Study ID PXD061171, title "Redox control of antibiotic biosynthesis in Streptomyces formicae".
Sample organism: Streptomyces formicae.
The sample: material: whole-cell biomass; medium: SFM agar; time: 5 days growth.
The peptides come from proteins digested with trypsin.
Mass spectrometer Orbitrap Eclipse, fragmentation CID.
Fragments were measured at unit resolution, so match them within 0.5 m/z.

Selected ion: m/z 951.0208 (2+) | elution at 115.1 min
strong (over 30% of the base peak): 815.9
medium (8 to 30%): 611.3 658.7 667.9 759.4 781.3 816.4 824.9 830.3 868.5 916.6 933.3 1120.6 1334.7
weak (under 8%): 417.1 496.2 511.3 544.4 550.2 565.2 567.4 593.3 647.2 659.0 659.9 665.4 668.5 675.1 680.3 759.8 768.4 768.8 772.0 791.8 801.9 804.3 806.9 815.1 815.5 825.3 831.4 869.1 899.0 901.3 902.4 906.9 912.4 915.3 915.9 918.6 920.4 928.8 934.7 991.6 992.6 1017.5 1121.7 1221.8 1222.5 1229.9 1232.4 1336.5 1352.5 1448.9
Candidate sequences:
  (+304.21)-FLNQLAETINSISF (strong, 90%)
Formula: C81[13C]7H138N18[15N]2O26
Precursor error: +0.2 ppm
Cleavages seen: 8 of 13
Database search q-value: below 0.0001
Organism: Streptomyces formicae
Observed mass: 1900.027 Da
Order not fixed by the main ion series: F1-L2, Q4-L5, S11-F14
Annotated peaks: 550.2 is y5-NH3; 565.2 is b2; 567.4 is y5; 680.3 is y6; 781.3 is y7; 920.4 is b5; 991.6 is b6; 992.6 is b6 M+1; 1120.6 is b7; 1121.7 is b7 M+1; 1221.8 is b8; 1222.5 is y11; 1334.7 is b9; 1448.9 is b10